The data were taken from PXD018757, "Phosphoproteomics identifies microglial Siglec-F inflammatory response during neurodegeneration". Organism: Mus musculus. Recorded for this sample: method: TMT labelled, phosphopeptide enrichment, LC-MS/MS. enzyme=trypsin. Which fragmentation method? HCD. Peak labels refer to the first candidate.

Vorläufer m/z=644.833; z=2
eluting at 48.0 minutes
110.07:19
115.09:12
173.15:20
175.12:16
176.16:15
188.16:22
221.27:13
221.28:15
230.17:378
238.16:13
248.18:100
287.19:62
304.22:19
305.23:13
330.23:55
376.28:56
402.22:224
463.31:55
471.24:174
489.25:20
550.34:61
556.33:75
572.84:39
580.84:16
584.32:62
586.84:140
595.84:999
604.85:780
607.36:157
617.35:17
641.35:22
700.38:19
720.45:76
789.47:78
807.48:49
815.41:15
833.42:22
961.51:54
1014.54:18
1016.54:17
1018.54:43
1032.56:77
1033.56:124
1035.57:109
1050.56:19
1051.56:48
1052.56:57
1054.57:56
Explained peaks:
376.28 → y1 +K(+229.16)
463.31 → y2 +S
550.34 → y3 +S
607.36 → y4 +G
720.45 → y5 +I
287.19 → b1 +(+229.16)-G
402.22 → b2 +D
789.47 → y6-H3PO4
471.24 → b3-H3PO4
584.32 → b4-H3PO4
641.35 → b5-H3PO4
815.41 → b7-H3PO4
595.84 → precursor-H3PO4(2+)
230.17 → whole tag
Putative peptide: (+229.16)-GDS(+79.97)IGSSK(+229.16), 0.99
Modified residues: a TMT 6/10/11-plex tag on the N-terminus, phosphorylation on S3 and a TMT 6/10/11-plex tag on K8
Share of listed intensity explained: 53%
Cleavages seen: 7 of 7
Source protein: R3H domain-containing protein 2 (R3hdm2, Q80TM6)
Species: Mus musculus
Neutral mass: 1287.651 Da